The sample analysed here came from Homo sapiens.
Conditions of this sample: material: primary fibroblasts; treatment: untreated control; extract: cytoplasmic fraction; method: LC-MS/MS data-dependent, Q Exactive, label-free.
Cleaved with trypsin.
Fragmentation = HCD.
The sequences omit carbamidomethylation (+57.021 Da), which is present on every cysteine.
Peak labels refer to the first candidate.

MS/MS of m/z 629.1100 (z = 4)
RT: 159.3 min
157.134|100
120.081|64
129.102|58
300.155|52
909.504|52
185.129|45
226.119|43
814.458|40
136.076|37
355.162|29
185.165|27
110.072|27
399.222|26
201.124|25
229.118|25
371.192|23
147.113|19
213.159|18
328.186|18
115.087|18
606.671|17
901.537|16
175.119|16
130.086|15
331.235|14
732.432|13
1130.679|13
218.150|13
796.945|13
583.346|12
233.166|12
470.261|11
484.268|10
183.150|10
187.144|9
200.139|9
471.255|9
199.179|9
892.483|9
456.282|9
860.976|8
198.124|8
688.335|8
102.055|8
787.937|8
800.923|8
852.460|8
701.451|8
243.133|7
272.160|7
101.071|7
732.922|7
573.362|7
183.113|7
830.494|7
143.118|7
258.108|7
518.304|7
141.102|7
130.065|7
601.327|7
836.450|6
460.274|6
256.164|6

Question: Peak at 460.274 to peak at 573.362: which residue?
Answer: For a gap of 113.088, the match is leucine or isoleucine (L/I), with residue mass 113.084.

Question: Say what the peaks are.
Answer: a2 = 157.134, y1-18 = 129.102, int. LAD = 300.155, y16^2 = 909.504, b2 = 185.129, int. PQ = 226.119, immonium Y = 136.076, int. PQE = 355.162, int. IV-28 = 185.165, int. ADIV = 399.222, y2-17 = 201.124, int. DI = 229.118, b4 = 371.192, y1 = 147.113, int. IV = 213.159, int. DIV = 328.186, y16^3 = 606.671, y8 = 901.537, y1-17 = 130.086, y3 = 331.235, y13^2 = 732.432, y10 = 1130.679, y2 = 218.150, y14^2 = 796.945, b6 = 583.346, b5 = 484.268, y2-18 = 200.139, a5 = 456.282, y15^2 = 860.976, int. PQ-28 = 198.124, immonium E = 102.055, y14-18^2 = 787.937, y15-17^2 = 852.460, y6 = 701.451, int. LE = 243.133, int. GIT = 272.160, immonium Q = 101.071, y5 = 573.362, y7 = 830.494, int. QE = 258.108, y4 = 460.274, b3 = 256.164

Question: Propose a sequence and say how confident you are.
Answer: ALADIVIPQEYGITKAEKLEIAK
Reliability: firm

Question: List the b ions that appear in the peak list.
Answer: b2, b3, b4, b5 and b6.

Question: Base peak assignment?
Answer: The signal at m/z 157.134 is annotated a2: the first 2 residues (AL), charge 1+, minus CO.

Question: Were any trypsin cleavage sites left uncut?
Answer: 2, after K15 and K18.

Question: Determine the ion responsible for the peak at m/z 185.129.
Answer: At m/z 185.129: b2, corresponding to the first 2 residues (AL), charge 1+.